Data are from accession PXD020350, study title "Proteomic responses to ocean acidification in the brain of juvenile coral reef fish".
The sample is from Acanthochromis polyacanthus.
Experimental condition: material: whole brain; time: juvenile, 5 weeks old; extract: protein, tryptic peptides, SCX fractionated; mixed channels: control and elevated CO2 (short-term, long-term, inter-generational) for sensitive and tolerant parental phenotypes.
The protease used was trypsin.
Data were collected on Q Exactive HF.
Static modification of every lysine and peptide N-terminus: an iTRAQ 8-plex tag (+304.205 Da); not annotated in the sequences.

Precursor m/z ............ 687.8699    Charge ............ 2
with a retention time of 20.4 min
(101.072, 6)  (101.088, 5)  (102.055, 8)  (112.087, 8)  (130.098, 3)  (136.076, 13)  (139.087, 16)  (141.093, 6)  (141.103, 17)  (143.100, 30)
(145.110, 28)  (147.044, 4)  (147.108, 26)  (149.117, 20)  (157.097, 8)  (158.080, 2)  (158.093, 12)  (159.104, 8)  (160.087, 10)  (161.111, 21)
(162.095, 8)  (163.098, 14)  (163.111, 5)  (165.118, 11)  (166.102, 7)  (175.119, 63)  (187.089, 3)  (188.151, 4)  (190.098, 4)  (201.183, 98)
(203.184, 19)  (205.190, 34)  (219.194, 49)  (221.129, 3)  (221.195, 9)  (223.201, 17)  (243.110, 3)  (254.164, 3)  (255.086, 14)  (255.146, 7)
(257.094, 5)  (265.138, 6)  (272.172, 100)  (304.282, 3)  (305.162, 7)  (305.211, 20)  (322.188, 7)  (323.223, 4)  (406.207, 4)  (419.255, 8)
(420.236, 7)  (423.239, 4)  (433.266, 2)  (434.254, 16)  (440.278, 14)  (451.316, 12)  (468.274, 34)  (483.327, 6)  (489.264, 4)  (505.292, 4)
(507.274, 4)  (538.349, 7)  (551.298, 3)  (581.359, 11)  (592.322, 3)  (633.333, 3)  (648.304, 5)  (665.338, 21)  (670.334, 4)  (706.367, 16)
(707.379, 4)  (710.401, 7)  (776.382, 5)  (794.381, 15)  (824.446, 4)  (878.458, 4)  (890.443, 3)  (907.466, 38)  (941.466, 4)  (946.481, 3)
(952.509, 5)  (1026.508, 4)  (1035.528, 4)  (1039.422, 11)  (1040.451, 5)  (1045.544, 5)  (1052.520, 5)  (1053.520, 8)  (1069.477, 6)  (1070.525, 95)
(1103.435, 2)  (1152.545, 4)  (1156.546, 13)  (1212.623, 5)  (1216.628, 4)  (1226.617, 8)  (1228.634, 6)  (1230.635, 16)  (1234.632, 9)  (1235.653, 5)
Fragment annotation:
175.119 y1+ +R
322.188 y2+ +F
423.239 y3+ +T
551.298 y4+ +Q
665.338 y5+ +N
794.381 y6+ +E
907.466 y7+ +L
468.274 b1+ +Y
581.359 b2+ +L
710.401 b3+ +E
824.446 b4+ +N
952.509 b5+ +Q
158.093 y1-NH3+
305.162 y2-NH3+
406.207 y3-NH3+
648.304 y5-NH3+
890.443 y7-NH3+
440.278 a1+
101.072 imm(Q)
102.055 imm(E)
112.087 imm(R-NH3)
136.076 imm(Y)
305.211 intact tag
Top hit: YLENQTFR
Reliability: confident
Chemical formula: C55[13C]7H95N16[15N]O18; Precursor error: +0.5 ppm; Cleavages seen: 7 of 7; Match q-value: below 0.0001